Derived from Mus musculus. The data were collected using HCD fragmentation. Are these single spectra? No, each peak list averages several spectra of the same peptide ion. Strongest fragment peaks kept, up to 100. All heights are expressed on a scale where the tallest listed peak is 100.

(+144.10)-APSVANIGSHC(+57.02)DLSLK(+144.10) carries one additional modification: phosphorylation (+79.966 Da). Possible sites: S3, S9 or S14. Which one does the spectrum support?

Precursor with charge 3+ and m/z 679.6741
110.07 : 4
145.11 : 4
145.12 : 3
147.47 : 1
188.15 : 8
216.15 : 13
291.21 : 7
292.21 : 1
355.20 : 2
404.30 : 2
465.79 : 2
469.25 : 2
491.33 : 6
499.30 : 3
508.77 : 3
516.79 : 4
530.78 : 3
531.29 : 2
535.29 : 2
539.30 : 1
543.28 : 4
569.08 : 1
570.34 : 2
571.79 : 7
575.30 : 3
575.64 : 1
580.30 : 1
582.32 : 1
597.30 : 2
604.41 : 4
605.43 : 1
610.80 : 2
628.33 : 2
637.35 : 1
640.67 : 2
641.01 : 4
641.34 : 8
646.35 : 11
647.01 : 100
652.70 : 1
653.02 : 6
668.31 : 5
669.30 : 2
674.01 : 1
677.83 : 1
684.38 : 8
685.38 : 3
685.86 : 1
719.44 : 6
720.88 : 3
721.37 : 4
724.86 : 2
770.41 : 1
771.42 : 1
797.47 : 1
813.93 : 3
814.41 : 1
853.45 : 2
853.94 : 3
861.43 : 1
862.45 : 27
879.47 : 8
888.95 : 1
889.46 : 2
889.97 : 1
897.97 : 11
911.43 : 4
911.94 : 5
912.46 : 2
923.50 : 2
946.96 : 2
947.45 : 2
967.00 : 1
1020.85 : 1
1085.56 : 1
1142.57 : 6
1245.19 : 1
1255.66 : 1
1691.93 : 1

What is seen for y3+ at 491.33, y5+ at 719.44 and y6+ at 879.47 fits S9 and does not fit S14. The ions b4+ at 499.30, b5+ at 570.34 and b6+ at 684.38 fit S9 and not S3. So it is S9: (+144.10)-APSVANIGS(+79.97)HC(+57.02)DLSLK(+144.10).

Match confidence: secure
Matched peaks:
y1+: 291.21
y2+: 404.30
y3+: 491.33
y4+: 604.41
y5+: 719.44
y6+: 879.47
y7++: 508.77
y15++: 911.43
b1+: 216.15
b4+: 499.30
b5+: 570.34
b6+: 684.38
b7+: 797.47
y6-NH3+: 862.45
y8-H3PO4+: 1085.56
y8-H3PO4++: 543.28
y9-H3PO4+: 1142.57
y9-H3PO4++: 571.79
y10-H3PO4+: 1255.66
y10-H3PO4++: 628.33
y12-H3PO4++: 720.88
y13-H3PO4++: 770.41
y14-H3PO4++: 813.93
b9-H3PO4+: 923.50
b10-H3PO4++: 530.78
b11-H3PO4++: 610.80
b12-H3PO4++: 668.31
b13-H3PO4++: 724.86
a1+: 188.15
p-H3PO4+++: 647.01
internal-PSVA: 355.20
internal-PSVANI: 582.32
imm. H: 110.07
intact tag: 145.11
b10-H3PO4++ iso1: 531.29
y4+ iso1: 605.43
b6+ iso1: 685.38
y12-H3PO4++ iso1: 721.37
y15++ iso1: 911.94